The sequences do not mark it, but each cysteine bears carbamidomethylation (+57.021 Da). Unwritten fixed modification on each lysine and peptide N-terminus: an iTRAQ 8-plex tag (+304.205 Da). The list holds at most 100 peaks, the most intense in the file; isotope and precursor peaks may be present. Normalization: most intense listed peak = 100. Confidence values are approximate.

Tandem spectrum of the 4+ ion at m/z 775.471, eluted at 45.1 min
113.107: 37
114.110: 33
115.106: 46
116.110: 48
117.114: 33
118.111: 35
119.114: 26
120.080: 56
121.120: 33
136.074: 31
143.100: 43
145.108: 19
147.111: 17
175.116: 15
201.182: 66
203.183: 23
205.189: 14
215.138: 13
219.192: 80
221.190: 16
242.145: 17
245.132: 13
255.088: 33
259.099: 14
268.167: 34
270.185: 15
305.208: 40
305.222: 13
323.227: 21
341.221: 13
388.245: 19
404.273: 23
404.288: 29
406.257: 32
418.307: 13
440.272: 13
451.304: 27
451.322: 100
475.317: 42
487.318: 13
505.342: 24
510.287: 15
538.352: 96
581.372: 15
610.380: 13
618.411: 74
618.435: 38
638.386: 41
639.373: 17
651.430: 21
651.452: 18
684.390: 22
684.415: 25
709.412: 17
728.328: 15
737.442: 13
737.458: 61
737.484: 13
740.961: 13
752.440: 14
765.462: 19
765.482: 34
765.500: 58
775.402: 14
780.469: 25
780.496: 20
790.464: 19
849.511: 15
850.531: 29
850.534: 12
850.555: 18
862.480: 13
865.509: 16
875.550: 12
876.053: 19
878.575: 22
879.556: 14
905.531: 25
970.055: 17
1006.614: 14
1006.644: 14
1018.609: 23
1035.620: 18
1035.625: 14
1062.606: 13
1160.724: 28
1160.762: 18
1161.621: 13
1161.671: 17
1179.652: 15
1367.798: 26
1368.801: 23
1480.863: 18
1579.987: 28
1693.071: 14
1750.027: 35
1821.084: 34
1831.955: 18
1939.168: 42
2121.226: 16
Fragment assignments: 451.32 = y_1 +K, 709.41 = y_3 +EE, 1367.80 = y_6 +PEK, 684.42 = y_6²⁺, 1480.86 = y_7 +L, 790.46 = y_8²⁺ +V, 1750.03 = y_10 +GI, 1821.08 = y_11 +A, 2121.23 = y_15, 404.29 = b_1 +V, 475.32 = b_2 +A, 638.39 = b_3 +Y, 737.44 = b_4 +V, 850.53 = b_5 +L, 1035.62 = b_7 +QG, 1179.65 = b_9 +SG, 1161.67 = b_9-H2O, 610.38 = a_3, 136.07 = imm Y, 113.11 = reporter, 114.11 = reporter, 115.11 = reporter, 116.11 = reporter, 117.11 = reporter, 118.11 = reporter, 119.11 = reporter, 121.12 = reporter, 1368.80 = y_6+i
Top hit: VAYVLQGSGVAGIVLPEKEEK 90%
Modified residues: only the fixed ones
Molecular formula: C120[13C]21H236N33[15N]3O40
Theoretical neutral mass: 3097.8155 Da
Matched intensity: 32%
Cleavages seen: 15 of 20
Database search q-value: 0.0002
Precursor neutral mass: 3097.855 Da
Order not fixed by the main ion series: S8-G9, G12-I13, P16-K18
Probably co-isolated: TVLFLQNDGTLKPVAIELSK (4+, m/z 775.47): 538.35 = y_2, 618.41 = b_3, 651.43 = y_3, 765.48 = b_4, 1160.72 = y_8

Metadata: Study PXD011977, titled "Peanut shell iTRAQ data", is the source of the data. Species sampled: Arachis hypogaea. Conditions of this sample: run type: fraction series; material: shell; extract: high-pH reversed-phase peptide fraction; itraq channels: mixed treatment conditions. Digestion enzyme: trypsin. Recorded on TripleTOF 5600.